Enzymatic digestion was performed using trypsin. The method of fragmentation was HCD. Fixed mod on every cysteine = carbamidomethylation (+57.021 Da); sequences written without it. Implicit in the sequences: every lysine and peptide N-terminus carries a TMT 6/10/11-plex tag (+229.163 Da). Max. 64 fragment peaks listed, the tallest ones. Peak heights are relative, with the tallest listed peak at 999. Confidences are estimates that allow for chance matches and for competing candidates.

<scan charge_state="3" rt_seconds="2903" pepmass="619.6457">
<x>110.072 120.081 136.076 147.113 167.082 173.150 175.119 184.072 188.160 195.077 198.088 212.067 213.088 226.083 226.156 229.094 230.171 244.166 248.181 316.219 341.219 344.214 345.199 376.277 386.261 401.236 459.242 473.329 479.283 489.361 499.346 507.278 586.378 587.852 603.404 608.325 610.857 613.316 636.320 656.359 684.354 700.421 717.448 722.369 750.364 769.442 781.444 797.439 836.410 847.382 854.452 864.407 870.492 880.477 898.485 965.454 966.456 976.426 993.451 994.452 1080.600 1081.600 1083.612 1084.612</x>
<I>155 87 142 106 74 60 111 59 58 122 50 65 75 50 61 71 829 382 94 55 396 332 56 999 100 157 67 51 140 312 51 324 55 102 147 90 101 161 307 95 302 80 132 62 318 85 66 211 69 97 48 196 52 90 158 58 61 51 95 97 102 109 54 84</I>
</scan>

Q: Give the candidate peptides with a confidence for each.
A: NYENNEM(ox)NNIK (firm)

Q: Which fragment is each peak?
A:
Imm-Y: 136.076
internal NN: 229.094
tag ion: 230.171
a1: 316.219
b1: 344.214
y1: 376.277
a2: 479.283
y2: 489.361
b2: 507.278
y3-NH3: 586.378
y3: 603.404
a3: 608.325
b3: 636.320
y4-NH3: 700.421
y4: 717.448
a4: 722.369
b4: 750.364
a5: 836.410
b5-NH3: 847.382
b5: 864.407
a6: 965.454
a6 iso1: 966.456
b6-NH3: 976.426
b6: 993.451
b6 iso1: 994.452

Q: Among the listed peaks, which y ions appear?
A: y1, y2, y3 and y4.

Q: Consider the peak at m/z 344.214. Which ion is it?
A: m/z 344.214 is labelled b1, which refers to the first residue (N), charge 1+.

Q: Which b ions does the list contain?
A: b1, b2, b3, b4, b5 and b6.